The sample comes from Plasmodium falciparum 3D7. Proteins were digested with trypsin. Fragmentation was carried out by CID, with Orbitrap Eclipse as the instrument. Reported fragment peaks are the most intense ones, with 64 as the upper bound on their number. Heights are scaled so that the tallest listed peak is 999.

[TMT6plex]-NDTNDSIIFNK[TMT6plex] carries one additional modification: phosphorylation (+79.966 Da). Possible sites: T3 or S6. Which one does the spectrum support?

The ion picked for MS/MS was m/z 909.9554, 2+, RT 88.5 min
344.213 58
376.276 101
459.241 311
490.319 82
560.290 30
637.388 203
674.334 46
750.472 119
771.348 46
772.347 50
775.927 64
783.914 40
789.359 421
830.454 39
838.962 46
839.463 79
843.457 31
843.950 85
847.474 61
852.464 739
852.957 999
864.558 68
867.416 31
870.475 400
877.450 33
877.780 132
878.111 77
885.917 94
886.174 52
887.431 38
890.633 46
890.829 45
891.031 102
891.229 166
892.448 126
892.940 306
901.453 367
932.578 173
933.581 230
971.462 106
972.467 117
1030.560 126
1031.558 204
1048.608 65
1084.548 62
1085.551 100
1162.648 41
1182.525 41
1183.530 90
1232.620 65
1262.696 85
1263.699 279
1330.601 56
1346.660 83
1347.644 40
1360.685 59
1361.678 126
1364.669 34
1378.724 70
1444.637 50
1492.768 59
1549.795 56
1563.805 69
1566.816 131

S6 fits b4+ at 674.334, b5+ at 789.359 and y6+ at 1030.560; the alternative, T3, fails to. The modification is placed on S6, which gives [TMT6plex]-NDTNDS[Phospho]IIFNK[TMT6plex].

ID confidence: 0.99
Annotation: 344.213: b1+, 376.276: y1+, 459.241: b2+, 490.319: y2+, 560.290: b3+, 637.388: y3+, 674.334: b4+, 750.472: y4+, 771.348: b5-H2O+, 789.359: b5+, 932.578: y6-H3PO4+, 971.462: b7-H3PO4+, 972.467: b7-H3PO4+ isotope, 1030.560: y6+, 1084.548: b8-H3PO4+, 1182.525: b8+, 1262.696: y9-H3PO4+, 1360.685: y9+